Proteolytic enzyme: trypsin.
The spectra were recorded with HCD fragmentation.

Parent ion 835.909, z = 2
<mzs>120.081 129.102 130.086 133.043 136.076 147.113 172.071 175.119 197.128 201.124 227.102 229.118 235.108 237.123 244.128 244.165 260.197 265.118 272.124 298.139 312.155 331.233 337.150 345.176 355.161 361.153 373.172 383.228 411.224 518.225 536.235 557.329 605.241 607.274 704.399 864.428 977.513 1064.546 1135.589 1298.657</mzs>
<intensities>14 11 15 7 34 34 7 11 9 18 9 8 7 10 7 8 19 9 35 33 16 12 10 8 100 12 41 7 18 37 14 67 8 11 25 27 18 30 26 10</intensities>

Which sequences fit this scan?
(carb)-DLTYASLC(cam)FPEAIK, 0.99

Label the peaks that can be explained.
imm(F) (120.081), y1-H2O (129.102), y1-NH3 (130.086), imm(C(cam)) (133.043), imm(Y) (136.076), y1 (147.113), SL internal (201.124), PE internal (227.102), YA internal (235.108), TY-CO internal (237.123), a2 (244.128), y2 (260.197), TY internal (265.118), b2 (272.124), PEA internal (298.139), y3 (331.233), a3 (345.176), b3-H2O (355.161), SLC(cam) internal (361.153), b3 (373.172), PEAI internal (411.224), b4-H2O (518.225), b4 (536.235), y5 (557.329), b5 (607.274), y6 (704.399), y7 (864.428), y8 (977.513), y9 (1064.546), y10 (1135.589), y11 (1298.657)

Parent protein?
Polyunsaturated fatty acid 5-lipoxygenase (ALOX5, P09917), residues 443 to 456.

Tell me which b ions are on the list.
b2, b3, b4 and b5.

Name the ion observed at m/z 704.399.
What appears at m/z 704.399 is y6, namely the last 6 residues (FPEAIK), charge 1+.

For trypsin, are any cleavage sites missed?
No site was missed.